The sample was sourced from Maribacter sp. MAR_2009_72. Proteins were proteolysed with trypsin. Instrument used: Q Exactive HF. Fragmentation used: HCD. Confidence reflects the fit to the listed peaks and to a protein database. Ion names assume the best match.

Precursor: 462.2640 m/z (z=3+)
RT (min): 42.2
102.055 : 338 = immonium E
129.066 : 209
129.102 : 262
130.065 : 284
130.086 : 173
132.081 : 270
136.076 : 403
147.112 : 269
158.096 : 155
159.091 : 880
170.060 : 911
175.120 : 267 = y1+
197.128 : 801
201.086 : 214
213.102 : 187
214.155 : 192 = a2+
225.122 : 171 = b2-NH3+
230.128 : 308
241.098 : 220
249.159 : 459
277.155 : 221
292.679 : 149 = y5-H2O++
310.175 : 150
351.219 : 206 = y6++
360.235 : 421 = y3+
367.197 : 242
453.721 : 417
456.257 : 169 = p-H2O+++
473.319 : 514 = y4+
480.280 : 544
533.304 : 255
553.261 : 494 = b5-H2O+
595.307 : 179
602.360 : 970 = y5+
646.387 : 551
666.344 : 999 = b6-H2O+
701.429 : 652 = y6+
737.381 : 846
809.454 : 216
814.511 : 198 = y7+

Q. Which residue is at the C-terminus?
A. Residue: arginine (R).

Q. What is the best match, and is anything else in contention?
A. QIEAEIVEIGKR
ID confidence: 99%
Not ruled out: -
Another precursor seems to contribute: WAADLGYK (2+), giving y1+ 147.112, y2+ 310.175, y3+ 367.197, y4+ 480.280, y5+ 595.307, y7+ 737.381